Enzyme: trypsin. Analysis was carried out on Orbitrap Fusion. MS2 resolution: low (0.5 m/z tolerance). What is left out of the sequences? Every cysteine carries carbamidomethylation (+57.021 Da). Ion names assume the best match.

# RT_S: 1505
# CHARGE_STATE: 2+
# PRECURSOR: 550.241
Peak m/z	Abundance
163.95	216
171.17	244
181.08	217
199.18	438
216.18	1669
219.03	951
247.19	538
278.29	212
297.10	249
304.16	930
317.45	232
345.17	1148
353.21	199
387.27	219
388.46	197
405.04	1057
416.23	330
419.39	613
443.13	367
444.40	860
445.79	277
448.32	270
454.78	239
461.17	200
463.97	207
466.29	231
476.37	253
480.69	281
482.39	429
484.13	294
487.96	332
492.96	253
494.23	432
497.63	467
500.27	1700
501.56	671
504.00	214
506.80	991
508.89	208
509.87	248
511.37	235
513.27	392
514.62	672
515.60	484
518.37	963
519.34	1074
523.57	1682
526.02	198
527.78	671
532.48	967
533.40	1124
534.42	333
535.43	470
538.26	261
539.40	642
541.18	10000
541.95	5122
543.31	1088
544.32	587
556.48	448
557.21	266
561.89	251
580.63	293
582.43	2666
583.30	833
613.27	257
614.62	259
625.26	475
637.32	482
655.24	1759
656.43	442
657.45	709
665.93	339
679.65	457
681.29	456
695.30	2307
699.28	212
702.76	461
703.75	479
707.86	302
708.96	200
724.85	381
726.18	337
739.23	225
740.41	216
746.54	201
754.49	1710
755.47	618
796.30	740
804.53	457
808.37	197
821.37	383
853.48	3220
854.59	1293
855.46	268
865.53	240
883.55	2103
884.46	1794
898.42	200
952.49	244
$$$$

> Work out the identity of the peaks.
419.39 [y3] | 582.43 [y4] | 695.30 [y5] | 853.48 [y7] | 247.19 [b2] | 405.04 [b4] | 518.37 [b5] | 681.29 [b6] | 387.27 [b4-H2O] | 500.27 [b5-H2O] | 219.03 [a2] | 304.16 [b3 or y2] | 541.18 [parent-H2O²⁺] | 583.30 [y4 iso1] | 854.59 [y7 iso1]

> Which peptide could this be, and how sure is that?
- DMGTIYDER (prob. 99%)

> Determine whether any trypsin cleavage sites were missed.
There are none.